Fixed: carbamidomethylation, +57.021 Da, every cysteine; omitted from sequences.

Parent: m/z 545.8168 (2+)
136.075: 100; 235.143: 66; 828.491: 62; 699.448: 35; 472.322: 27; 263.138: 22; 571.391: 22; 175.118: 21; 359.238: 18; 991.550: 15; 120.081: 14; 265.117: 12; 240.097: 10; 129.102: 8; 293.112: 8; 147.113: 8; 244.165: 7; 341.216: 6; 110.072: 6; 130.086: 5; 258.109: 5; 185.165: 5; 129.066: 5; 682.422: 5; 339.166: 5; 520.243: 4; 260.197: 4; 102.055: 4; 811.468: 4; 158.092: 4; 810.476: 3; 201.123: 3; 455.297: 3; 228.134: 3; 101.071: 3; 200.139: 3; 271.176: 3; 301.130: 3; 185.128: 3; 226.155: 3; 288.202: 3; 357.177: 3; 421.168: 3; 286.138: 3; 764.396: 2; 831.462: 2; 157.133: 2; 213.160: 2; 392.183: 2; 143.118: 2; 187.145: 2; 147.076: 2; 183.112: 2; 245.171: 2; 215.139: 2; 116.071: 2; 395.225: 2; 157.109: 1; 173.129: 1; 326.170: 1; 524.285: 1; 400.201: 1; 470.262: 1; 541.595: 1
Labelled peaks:
  175.118 y1+
  288.202 y2+
  359.238 y3+
  472.322 y4+
  571.391 y5+
  699.448 y6+
  828.491 y7+
  991.550 y8+
  263.138 b2+
  392.183 b3+
  520.243 b4+
  157.109 y1-H2O+
  158.092 y1-NH3+
  271.176 y2-NH3+
  455.297 y4-NH3+
  682.422 y6-NH3+
  810.476 y7-H2O+
  811.468 y7-NH3+
  235.143 a2+
  157.133 internal IA-CO
  185.128 internal IA
  185.165 internal VI-CO
  200.139 internal QV-CO
  213.160 internal VI
  228.134 internal QV
  240.097 internal EQ-H2O
  258.109 internal EQ
  265.117 internal YE-CO
  293.112 internal YE
  339.166 internal EQV-H2O
  341.216 internal QVI
  357.177 internal EQV
  421.168 internal YEQ
  470.262 internal EQVI
  101.071 Imm-Q
  102.055 Imm-E
  136.075 Imm-Y
Interpretation: VYEQVIALR (confidence 99%)
Modifications: none
Chemical formula: C50H83N13O14
Calculated mass: 1089.6182 Da
Error: +0.7 ppm
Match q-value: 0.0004
Neutral mass: 1089.619 Da
Residues the ladder does not order: none

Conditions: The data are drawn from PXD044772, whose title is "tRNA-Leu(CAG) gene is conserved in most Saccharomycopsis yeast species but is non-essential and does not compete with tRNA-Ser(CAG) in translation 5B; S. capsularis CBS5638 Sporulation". The sample comes from Saccharomycopsis capsularis. The sample: strain: CBS5638; material: cells; treatment: sporulation; time: 24 days; medium: YM agar. Digestion protease: trypsin. Instrument | Q Exactive. Fragments with a clear isotope pattern were recalculated as singly charged ions.